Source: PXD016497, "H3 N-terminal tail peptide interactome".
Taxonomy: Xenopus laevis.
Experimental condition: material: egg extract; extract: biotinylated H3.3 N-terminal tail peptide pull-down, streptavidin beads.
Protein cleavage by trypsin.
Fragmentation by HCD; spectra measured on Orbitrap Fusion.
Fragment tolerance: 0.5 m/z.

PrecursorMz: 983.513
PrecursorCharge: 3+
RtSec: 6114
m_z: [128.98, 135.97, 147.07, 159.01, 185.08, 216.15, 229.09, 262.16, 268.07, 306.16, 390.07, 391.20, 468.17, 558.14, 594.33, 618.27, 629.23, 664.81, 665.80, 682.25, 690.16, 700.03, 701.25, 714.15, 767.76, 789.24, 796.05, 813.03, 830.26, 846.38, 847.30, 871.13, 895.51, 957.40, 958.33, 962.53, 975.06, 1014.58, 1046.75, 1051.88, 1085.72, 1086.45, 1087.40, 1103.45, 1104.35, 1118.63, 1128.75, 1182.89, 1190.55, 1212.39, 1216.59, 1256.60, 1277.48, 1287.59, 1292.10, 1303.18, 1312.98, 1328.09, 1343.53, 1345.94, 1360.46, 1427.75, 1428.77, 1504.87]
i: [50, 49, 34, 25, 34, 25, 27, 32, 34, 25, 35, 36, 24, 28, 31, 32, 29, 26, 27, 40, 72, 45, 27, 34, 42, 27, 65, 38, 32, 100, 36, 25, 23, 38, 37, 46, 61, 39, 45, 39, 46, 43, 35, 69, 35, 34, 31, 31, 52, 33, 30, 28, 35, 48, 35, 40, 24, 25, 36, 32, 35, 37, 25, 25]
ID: ATLVSDIVGGKDTAVYAAIQEGVNSVNEK (confidence 0.99)
Cleavages seen: 12 of 28
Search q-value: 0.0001
Precursor neutral mass: 2947.517 Da
Assigned peaks:
147.07 → y1
390.07 → y3
690.16 → y6
789.24 → y7
846.38 → y8
1103.45 → y10
1216.59 → y11
1287.59 → y12
629.23 → b13 2+
664.81 → b14 2+
1427.75 → b15
714.15 → b15 2+
796.05 → b16 2+
1051.88 → b21 2+
128.98 → y1-H2O
558.14 → y5-H2O
895.51 → b10-H2O
1328.09 → b27-H2O 2+
135.97 → immonium Y
847.30 → y8 iso1
1104.35 → y10 iso1
1428.77 → b15 iso1